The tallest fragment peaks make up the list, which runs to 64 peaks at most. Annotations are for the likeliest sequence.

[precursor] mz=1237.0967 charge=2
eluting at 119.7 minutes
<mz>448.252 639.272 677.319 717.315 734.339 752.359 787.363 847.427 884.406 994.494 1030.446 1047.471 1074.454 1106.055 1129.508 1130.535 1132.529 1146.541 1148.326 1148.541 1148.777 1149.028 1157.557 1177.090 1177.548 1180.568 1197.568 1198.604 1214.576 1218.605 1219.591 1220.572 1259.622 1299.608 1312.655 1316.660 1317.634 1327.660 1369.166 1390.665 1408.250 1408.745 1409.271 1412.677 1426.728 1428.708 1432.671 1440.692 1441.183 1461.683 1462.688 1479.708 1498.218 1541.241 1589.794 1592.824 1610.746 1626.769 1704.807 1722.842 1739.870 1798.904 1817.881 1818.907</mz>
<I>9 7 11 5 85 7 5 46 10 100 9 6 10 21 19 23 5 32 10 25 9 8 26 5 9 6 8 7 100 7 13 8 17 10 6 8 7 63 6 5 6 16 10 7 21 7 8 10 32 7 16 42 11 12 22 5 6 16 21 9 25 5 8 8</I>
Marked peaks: {"y4": 448.252, "y6": 677.319, "y7": 734.339, "y8": 847.427, "y9": 994.494, "y10": 1157.557, "y11": 1214.576, "y12": 1327.660, "y13": 1426.728, "y14": 1589.794, "y15": 1704.807, "y16": 1817.881, "y21^2+": 1130.535, "b9": 884.406, "b10": 1047.471, "b11": 1146.541, "b12": 1259.622, "b13": 1316.660, "b14": 1479.708, "b15": 1626.769, "b16": 1739.870, "y7-NH3": 717.315, "b7-NH3": 639.272, "b8-NH3": 752.359, "b10-NH3": 1030.446, "b11-NH3": 1129.508, "b13-NH3": 1299.608, "b14-H2O": 1461.683, "b14-NH3": 1462.688, "b16-NH3": 1722.842}
Peptide: NVGEANALN(+0.98)YVLGYFIGNDVSSR (very likely)
PTMs: deamidation on N9
Monoisotopic mass: 2472.1921 Da
Matched intensity: 70%
Order not fixed by the main ion series: N1-V2, G3-A7, N18-D19, V20-R23

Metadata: Enzyme: trypsin. Tandem mass spectra were obtained on LTQ Orbitrap Velos by means of CID fragmentation.